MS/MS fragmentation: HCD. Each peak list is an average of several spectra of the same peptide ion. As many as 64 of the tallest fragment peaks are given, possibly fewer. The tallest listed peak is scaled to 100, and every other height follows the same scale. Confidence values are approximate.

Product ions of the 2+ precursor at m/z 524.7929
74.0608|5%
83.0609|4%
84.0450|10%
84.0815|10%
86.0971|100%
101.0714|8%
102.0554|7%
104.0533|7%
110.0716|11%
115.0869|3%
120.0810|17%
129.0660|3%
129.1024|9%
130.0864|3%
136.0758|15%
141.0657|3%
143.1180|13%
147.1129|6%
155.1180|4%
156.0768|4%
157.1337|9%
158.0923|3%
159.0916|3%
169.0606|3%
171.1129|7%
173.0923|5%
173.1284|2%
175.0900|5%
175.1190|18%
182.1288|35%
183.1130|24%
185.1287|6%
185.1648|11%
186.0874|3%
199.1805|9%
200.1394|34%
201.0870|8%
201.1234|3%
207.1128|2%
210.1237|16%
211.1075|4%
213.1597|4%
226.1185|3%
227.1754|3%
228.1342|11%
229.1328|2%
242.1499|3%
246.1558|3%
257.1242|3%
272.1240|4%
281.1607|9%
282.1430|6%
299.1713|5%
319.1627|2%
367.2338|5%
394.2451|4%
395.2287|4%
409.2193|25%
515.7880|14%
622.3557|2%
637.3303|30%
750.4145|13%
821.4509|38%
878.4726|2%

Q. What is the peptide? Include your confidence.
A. QVALIDYAR
Assignment confidence: 0.99
Also possible: none found

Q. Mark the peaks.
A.
- 84.0450: imm Q-NH3
- 86.0971: imm L/I
- 101.0714: a1
- 136.0758: imm Y
- 143.1180: int. VA-CO
- 157.1337: int. AL-CO
- 158.0923: y1-NH3
- 171.1129: int. VA
- 175.1190: y1
- 185.1287: int. AL
- 199.1805: int. LI-CO
- 200.1394: a2
- 210.1237: b2-H2O
- 211.1075: b2-NH3
- 227.1754: int. LI
- 228.1342: b2
- 246.1558: y2
- 281.1607: b3-H2O
- 282.1430: b3-NH3
- 299.1713: b3
- 394.2451: b4-H2O
- 395.2287: b4-NH3
- 409.2193: y3
- 515.7880: prec-H2O^2+
- 622.3557: b6-H2O
- 637.3303: y5
- 750.4145: y6
- 821.4509: y7

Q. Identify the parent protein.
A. CTP synthase (pyrG, P0A7E5), residues 383 to 391.

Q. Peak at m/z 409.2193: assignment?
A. The peak at m/z 409.2193 belongs to y3, i.e. the last 3 residues (YAR), charge 1+.